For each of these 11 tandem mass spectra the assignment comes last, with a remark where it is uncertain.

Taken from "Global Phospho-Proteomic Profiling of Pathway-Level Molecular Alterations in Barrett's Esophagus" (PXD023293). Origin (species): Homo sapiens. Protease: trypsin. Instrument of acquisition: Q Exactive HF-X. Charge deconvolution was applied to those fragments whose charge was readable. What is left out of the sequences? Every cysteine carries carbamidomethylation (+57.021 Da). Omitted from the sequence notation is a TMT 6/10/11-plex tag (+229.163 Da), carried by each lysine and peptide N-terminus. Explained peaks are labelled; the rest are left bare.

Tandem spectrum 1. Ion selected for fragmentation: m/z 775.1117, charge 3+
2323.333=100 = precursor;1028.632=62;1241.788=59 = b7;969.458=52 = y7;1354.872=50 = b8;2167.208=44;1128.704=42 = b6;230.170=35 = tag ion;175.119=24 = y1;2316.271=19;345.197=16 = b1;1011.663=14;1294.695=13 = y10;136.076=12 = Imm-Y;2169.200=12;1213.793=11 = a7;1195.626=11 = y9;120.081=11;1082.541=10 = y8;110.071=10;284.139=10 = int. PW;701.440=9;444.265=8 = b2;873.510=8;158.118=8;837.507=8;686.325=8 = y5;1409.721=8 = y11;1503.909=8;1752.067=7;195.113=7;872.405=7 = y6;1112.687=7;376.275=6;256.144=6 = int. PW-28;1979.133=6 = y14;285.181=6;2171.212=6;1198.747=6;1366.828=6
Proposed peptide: DVLKDVLLPWYNAYR
P(correct): 99%
Lower-ranked matches: none in contention
Calculated mass: 2322.3142 Da | Explained intensity: 65% | Neutral mass: 2322.313 Da

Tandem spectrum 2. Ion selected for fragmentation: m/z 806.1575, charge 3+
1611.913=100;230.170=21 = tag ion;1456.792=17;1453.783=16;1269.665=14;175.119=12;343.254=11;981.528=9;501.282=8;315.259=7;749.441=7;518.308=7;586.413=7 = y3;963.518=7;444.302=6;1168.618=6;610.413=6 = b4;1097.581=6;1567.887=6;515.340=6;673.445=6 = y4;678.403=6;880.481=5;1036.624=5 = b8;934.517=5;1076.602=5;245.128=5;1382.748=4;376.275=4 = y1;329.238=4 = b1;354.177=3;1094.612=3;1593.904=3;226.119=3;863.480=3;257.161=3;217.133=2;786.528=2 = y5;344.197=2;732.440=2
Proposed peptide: VPLAPITDPQQLQLSPLK
P(correct): 90%
Lower-ranked matches: none in contention
Calculated mass: 2415.4507 Da | Explained intensity: 15% | Neutral mass: 2415.451 Da

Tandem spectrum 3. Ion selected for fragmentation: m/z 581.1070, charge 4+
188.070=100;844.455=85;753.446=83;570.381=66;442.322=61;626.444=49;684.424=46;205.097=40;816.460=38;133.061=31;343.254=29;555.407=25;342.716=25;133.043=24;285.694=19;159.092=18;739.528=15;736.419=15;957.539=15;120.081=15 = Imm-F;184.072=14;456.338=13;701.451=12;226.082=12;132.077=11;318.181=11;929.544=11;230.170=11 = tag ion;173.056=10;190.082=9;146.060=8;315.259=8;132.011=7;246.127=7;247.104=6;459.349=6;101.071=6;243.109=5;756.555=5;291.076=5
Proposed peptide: SVISGGLDALEFIGKK
P(correct): 60%
Lower-ranked matches: something unlisted (prob. 40%)
Neutral mass: 2320.399 Da

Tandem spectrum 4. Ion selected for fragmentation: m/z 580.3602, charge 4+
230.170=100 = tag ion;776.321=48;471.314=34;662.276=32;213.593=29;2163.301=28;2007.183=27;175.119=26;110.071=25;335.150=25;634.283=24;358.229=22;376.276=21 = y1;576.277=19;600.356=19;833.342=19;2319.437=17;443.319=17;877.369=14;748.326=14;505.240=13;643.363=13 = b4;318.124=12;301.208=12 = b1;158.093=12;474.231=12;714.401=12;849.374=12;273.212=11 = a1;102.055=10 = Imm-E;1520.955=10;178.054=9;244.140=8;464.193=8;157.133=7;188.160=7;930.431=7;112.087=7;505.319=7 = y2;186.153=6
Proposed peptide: ANLDKNKQTLEK
P(correct): 90%
Lower-ranked matches: none in contention
Calculated mass: 2317.4141 Da | Explained intensity: 23% | Neutral mass: 2317.412 Da

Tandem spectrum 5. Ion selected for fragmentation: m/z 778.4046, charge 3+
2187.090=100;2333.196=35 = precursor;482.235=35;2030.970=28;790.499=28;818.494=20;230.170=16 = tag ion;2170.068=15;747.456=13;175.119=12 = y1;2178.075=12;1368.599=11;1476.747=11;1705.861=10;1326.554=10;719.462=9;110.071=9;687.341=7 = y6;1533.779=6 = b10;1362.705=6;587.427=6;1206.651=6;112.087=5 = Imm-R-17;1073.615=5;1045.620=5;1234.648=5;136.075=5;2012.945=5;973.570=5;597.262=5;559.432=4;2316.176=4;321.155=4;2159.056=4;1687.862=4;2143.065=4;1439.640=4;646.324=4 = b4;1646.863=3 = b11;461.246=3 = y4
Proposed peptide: ATEDEGSEQKIPEATNR
P(correct): 90%
Lower-ranked matches: none in contention
Calculated mass: 2332.1912 Da | Explained intensity: 19% | Neutral mass: 2332.192 Da

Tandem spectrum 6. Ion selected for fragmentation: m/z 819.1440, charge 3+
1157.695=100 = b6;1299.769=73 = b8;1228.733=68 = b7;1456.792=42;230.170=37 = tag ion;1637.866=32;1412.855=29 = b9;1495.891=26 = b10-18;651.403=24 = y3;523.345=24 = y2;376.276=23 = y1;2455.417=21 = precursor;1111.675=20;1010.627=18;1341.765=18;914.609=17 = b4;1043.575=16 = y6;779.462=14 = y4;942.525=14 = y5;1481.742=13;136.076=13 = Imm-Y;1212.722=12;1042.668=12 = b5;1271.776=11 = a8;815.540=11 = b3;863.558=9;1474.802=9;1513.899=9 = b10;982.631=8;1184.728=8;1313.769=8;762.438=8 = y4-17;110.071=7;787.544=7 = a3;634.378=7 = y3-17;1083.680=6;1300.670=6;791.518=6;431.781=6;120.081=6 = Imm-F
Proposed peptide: EKVVQDAALTYQQFK
P(correct): 99%
Lower-ranked matches: none in contention
Calculated mass: 2454.4091 Da | Explained intensity: 71% | Neutral mass: 2454.410 Da

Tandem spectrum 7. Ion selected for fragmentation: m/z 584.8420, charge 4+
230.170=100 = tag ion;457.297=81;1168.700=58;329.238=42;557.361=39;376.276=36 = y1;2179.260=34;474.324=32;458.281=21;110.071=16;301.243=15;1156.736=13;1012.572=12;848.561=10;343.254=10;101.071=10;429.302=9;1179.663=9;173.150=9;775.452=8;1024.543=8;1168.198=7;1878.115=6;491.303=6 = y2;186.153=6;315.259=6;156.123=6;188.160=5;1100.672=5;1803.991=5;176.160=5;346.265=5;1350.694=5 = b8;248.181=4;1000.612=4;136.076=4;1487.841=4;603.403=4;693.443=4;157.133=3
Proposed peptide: GMTSEEKEILIRDK
P(correct): 60%
Lower-ranked matches: something unlisted (prob. 40%)
Neutral mass: 2335.339 Da

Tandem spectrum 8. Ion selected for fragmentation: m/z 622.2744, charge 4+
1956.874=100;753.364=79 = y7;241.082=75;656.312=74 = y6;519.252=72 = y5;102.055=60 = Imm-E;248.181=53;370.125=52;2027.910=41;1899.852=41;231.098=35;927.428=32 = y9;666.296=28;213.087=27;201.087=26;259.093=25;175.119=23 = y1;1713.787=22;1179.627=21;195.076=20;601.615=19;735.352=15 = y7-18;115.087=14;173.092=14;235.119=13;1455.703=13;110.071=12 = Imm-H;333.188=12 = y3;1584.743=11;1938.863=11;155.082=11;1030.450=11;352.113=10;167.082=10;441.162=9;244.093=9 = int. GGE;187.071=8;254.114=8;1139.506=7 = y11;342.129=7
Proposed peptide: EEEAAGGEEESPDSSPHGEASR
P(correct): 90%
Lower-ranked matches: none in contention
Calculated mass: 2485.0680 Da | Explained intensity: 35% | Neutral mass: 2485.068 Da

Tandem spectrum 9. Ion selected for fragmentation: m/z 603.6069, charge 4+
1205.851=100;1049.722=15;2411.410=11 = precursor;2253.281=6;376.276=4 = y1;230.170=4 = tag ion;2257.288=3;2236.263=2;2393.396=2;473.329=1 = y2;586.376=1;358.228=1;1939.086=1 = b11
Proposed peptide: SQEGKPKEHTEPK
P(correct): 60%
Lower-ranked matches: something unlisted (prob. 40%)
Neutral mass: 2410.398 Da

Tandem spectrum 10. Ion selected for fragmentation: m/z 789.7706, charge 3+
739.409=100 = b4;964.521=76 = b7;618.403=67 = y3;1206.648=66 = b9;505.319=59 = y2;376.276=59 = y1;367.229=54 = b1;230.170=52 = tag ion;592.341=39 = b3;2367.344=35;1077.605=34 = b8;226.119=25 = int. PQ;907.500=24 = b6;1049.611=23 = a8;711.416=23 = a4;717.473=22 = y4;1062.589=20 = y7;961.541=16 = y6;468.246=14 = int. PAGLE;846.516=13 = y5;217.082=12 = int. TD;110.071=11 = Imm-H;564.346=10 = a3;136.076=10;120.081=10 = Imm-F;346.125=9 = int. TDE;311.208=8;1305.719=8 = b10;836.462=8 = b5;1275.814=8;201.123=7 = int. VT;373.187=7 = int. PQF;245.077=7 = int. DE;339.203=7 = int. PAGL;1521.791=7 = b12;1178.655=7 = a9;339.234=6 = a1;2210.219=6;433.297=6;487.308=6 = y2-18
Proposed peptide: HPQFPAGLEVTDEVLEK
P(correct): 99%
Lower-ranked matches: none in contention
Calculated mass: 2366.2888 Da | Explained intensity: 93% | Neutral mass: 2366.290 Da

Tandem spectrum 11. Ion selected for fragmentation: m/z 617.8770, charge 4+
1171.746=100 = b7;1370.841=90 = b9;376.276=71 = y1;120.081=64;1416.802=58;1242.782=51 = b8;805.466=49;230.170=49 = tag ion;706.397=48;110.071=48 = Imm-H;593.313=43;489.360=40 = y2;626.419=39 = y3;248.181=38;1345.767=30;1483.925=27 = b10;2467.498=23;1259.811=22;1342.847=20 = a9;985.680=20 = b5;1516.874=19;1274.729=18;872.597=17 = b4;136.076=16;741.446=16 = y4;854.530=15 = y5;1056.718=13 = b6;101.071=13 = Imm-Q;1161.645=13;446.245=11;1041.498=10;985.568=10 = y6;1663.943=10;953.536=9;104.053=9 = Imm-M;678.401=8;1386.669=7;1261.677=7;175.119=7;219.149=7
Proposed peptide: TKALLADAQLMLDHLK
P(correct): 99%
Lower-ranked matches: none in contention
Calculated mass: 2467.4805 Da | Explained intensity: 56% | Neutral mass: 2467.479 Da